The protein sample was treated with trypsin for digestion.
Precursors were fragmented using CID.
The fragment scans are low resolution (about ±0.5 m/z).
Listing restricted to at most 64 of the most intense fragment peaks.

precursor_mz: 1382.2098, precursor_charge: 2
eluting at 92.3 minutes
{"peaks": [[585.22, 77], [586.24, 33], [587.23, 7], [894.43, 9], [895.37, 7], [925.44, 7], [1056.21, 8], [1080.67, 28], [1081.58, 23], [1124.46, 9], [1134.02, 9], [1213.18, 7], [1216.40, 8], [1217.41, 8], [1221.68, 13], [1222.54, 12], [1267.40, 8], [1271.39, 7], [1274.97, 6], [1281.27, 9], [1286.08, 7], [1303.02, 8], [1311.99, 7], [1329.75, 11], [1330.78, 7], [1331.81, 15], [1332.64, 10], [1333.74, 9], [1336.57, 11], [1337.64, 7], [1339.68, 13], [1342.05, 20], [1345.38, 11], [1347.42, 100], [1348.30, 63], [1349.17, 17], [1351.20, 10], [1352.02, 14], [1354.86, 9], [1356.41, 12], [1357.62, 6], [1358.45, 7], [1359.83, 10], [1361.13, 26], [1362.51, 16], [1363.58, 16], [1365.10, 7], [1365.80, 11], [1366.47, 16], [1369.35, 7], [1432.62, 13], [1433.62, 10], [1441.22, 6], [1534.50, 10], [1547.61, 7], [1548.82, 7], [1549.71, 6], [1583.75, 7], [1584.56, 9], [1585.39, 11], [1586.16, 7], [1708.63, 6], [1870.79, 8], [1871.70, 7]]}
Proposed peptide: (cam)-VLLSIC(cam)SLLC(cam)DPNPDDPLVPEIAR
Probability: 35%
Could also be: anything else (65%)
Observed mass: 2762.405 Da
What each peak is: 585.22 = y5 | 586.24 = y5 iso1 | 894.43 = y8 | 925.44 = b8-H2O | 1124.46 = y10 | 1216.40 = b10 | 1217.41 = b10 iso1 | 1221.68 = y11 | 1222.54 = y11 iso1 | 1331.81 = b11 | 1332.64 = b11 iso1 | 1432.62 = y13 | 1433.62 = y13 iso1 | 1547.61 = y14